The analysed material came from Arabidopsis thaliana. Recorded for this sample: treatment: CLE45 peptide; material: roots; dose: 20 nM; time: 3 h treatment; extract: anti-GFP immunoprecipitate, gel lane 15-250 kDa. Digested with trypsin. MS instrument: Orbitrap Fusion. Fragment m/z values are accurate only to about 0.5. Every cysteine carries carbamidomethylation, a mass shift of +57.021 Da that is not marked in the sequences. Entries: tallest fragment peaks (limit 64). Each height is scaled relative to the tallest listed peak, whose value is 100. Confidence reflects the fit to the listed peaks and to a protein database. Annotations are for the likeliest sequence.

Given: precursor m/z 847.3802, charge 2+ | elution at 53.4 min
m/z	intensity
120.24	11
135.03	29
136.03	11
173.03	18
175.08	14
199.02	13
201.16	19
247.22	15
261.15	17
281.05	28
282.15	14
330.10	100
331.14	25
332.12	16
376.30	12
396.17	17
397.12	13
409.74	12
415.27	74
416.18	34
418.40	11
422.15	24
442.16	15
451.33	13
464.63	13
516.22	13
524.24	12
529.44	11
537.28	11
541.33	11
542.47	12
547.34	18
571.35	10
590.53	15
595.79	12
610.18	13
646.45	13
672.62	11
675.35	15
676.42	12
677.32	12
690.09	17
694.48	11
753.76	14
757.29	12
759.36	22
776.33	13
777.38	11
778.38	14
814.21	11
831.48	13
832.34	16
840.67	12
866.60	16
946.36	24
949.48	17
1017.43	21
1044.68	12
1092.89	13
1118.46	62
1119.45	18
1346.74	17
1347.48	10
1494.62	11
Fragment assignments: 175.08 y(1) +R; 422.15 y(3) +SC; 537.28 y(4) +D; 831.48 y(6) +FF; 946.36 y(7) +D; 1017.43 y(8) +A; 1118.46 y(9) +T; 201.16 b(2) +SI; 677.32 b(6); 330.10 b(3)-H2O; 120.24 imm F; 1119.45 y(9) M+1
Proposed peptide: SIFDLTADFFDSCR (0.99)
Modified residues: only the fixed ones | Molecular formula: C75H108N18O25S | Calculated monoisotopic mass: 1692.7454 Da | Precursor error: +0.3 ppm | Share of listed intensity explained: 28% | Backbone bonds with an ion: 8 of 13 | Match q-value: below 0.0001 | Stretches of unproven order: S1-I2, F3-L5, S12-C13